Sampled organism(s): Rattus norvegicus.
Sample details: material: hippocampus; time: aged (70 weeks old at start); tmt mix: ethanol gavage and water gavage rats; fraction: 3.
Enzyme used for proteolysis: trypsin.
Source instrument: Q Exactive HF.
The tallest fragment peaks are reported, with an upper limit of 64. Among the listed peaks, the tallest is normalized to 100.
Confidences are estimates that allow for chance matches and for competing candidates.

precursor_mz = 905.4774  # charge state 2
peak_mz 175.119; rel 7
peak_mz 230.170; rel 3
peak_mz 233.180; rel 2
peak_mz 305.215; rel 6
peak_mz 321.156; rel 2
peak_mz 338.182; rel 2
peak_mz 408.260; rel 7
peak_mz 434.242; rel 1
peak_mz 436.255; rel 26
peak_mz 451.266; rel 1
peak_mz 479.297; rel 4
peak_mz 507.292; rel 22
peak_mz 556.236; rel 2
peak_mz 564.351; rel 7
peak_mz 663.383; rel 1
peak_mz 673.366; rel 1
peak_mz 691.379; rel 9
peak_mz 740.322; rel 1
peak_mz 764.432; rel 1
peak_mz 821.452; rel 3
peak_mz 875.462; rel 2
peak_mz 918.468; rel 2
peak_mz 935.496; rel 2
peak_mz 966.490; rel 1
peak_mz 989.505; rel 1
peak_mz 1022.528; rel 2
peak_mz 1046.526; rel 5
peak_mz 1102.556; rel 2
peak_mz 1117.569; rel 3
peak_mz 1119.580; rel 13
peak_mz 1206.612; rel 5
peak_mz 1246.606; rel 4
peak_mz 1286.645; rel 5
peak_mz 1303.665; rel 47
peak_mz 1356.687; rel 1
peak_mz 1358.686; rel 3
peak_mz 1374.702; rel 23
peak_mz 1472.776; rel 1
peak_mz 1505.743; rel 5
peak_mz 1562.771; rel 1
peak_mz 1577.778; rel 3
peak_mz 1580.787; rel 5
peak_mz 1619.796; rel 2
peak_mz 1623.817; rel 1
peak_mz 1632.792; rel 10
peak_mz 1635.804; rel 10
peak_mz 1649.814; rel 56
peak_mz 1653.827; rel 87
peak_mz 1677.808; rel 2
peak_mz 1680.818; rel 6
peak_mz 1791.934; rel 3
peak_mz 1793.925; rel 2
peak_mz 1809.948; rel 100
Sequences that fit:
  (+304.21)-MAPSPSNGAELLYR | confident, 99%
Modified residues: a TMTpro tag on the N-terminus
Calculated monoisotopic mass: 1808.9416 Da
Precursor error: -0.7 ppm
Backbone bonds with an ion: 13 of 13
Observed mass: 1808.940 Da
Residues the ladder does not order: none
Peak identities: y1 175.119; y2 338.182; y3 451.266; y4 564.351; y6 764.432; y7 821.452; y8 935.496; y9 1022.528; y10 1119.580; y11 1206.612; y12 1303.665; y13 1374.702; b1 436.255; b2 507.292; b4 691.379; b6 875.462; b7 989.505; b8 1046.526; b9 1117.569; b10 1246.606; b12 1472.776; y2-17 321.156; y3-17 434.242; y8-17 918.468; y10-17 1102.556; y12-17 1286.645; y13-18 1356.687; b4-18 673.366; a1 408.260; a2 479.297; a4 663.383; prec 1809.948; PSNGAE internal 556.236; cleaved tag 305.215